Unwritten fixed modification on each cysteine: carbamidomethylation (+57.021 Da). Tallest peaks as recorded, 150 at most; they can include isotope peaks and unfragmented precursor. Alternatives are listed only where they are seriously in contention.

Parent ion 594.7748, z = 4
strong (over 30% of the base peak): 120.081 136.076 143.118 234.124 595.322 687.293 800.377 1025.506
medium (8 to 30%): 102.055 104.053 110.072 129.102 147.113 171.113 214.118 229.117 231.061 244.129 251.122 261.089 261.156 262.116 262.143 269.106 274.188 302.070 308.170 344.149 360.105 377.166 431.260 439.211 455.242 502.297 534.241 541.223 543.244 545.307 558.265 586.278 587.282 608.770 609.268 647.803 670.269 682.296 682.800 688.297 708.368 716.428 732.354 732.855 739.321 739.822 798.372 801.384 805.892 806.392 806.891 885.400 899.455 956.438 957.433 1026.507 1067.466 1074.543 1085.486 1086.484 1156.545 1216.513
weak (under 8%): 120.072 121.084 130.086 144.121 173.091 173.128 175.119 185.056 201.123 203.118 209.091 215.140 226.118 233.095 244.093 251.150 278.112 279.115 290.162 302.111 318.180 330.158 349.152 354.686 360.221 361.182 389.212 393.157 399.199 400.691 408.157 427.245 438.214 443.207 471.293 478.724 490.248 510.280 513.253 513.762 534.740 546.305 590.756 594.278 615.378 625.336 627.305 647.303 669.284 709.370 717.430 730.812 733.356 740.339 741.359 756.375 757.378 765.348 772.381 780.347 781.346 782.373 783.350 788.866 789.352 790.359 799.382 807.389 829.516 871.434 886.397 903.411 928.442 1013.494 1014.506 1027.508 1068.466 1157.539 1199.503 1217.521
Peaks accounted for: 147.113: y1, 262.143: y2, 377.166: y3, 490.248: y4, 627.305: y5, 741.359: y6, 798.372: y7, 885.400: y8, 443.207: y8++, 956.438: y9, 478.724: y9++, 1085.486: y10, 543.244: y10++, 1216.513: y11, 608.770: y11++, 682.296: y12++, 739.321: y13++, 788.866: y14++, 244.129: b2, 687.293: b6, 344.149: b6++, 800.377: b7, 400.691: b7++, 899.455: b8, 1013.494: b9, 129.102: y1-H2O, 130.086: y1-NH3, 1067.466: y10-H2O, 534.241: y10-H2O++, 1199.503: y11-NH3, 730.812: y13-NH3++, 780.347: y14-NH3++, 226.118: b2-H2O, 541.223: b5-NH3, 669.284: b6-H2O, 670.269: b6-NH3, 782.373: b7-H2O, 783.350: b7-NH3, 772.381: a7, 393.157: int. NFM, 408.157: int. FME, 102.055: Imm-E, 104.053: Imm-M, 110.072: Imm-H, 120.081: Imm-F, 121.084: Imm-F isotope, 534.740: y10-H2O++ isotope, 609.268: y11++ isotope, 682.800: y12++ isotope, 688.297: b6 isotope, 739.822: y13++ isotope, 801.384: b7 isotope, 886.397: y8 isotope, 1014.506: b9 isotope, 1068.466: y10-H2O isotope, 1086.484: y10 isotope, 1217.521: y11 isotope
Hits:
1. KDEANELVNFMEASGNHLDDK: 99%
Chemical formula: C99H154N28O38S; Precursor mass error: +0.1 ppm; Bond coverage: 16 of 20; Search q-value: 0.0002; Precursor neutral mass: 2375.070 Da; Order not fixed by the main ion series: K1-D2, E3-E6
Apparently also in the isolation window: DDELTILDVR [z=2] - 175.119: y1, 231.061: b2, 274.188: y2, 360.105: b3, 389.212: y3, 502.297: y4, 615.378: y5, 716.428: y6, 829.516: y7

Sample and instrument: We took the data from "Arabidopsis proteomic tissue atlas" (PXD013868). This sample is of Arabidopsis thaliana origin. Recorded for this sample: strain: Columbia-0; genotype: wild type. The proteins underwent trypsin digestion. Mass spectrometer Q Exactive HF, fragmentation HCD.